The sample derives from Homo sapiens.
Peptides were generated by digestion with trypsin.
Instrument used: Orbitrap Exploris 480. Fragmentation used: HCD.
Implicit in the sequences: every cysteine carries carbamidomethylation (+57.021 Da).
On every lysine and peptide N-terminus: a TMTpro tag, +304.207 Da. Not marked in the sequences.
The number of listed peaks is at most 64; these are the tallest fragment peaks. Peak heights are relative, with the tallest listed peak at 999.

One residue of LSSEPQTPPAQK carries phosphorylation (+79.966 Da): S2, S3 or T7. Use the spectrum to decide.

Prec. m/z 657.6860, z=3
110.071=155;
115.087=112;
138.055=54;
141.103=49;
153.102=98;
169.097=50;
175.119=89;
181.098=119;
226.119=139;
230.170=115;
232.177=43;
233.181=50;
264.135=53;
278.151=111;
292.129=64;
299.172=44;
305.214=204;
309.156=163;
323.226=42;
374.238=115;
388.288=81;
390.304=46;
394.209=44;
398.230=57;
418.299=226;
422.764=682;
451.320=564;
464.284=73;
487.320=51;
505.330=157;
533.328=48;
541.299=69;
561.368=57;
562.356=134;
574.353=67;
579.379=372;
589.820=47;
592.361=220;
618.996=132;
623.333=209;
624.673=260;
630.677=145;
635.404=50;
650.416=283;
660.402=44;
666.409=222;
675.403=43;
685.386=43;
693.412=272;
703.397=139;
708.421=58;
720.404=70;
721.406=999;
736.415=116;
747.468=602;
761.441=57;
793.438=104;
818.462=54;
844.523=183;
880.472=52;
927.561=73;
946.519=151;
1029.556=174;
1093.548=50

The fragment evidence, b3 at 592.361, b4 at 721.406 and b6 at 946.519, agrees with T7 but not with S3. T7 fits b2 at 505.330, b3 at 592.361 and b4 at 721.406; the alternative, S2, fails to. The residue carrying it is T7: LSSEPQT[+79.9663]PPAQK.

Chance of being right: 99%
Identified fragments:
141.103	int. PA-CO
169.097	int. PA
226.119	int. PQ
305.214	whole tag
374.238	y4++
390.304	a1
394.209	int. PPAQ
418.299	b1
422.764	y5++
451.320	y1
464.284	y6-H3PO4++
487.320	b2-H2O
505.330	b2
561.368	y2-H2O
562.356	y2-NH3
574.353	b3-H2O
579.379	y2
592.361	b3
650.416	y3
693.412	a4
703.397	b4-H2O
721.406	b4
747.468	y4
818.462	b5
844.523	y5
927.561	y6-H3PO4
946.519	b6
1029.556	b7-H3PO4